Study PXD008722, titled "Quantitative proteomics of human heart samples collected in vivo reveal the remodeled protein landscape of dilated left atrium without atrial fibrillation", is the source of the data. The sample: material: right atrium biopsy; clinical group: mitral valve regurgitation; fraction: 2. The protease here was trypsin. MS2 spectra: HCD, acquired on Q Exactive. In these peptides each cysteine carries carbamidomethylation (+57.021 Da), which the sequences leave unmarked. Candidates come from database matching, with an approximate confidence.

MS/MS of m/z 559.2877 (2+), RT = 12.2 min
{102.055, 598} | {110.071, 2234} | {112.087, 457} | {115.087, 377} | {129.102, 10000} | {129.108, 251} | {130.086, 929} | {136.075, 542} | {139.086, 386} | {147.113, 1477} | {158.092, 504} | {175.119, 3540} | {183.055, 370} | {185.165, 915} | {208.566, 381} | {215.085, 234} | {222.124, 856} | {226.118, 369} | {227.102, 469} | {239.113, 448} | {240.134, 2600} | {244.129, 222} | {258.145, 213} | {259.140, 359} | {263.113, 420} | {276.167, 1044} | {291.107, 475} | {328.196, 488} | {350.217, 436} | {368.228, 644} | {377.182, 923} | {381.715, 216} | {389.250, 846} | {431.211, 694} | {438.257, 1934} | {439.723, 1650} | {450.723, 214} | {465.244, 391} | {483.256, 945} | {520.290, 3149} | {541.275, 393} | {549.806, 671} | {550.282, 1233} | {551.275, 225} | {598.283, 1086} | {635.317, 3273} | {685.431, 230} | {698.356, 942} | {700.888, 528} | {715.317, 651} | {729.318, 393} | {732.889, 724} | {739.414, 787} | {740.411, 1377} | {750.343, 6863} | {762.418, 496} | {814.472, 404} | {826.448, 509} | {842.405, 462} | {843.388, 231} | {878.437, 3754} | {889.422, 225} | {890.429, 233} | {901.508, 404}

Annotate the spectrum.
y1 +R 175.119
y2 +T 276.167
y3 +L 389.250
y4 +M 520.290
y5 +D 635.317
y6 +D 750.343
y7 +K 878.437
y7²⁺ 439.723
b2 +(-17.03)-QK 240.134
b3 +K 368.228
b4 +D 483.256
b5 +D 598.283
b6 +M 729.318
b7 +L 842.405
y1-NH3 158.092
y2-NH3 259.140
y7-NH3²⁺ 431.211
b2-H2O 222.124
b3-H2O 350.217
b4-H2O 465.244
parent-H2O²⁺ 550.282
internal KD 244.129
R-NH3 immonium 112.087

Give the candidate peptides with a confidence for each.
(-17.03)-QKKDDMLTR (0.99)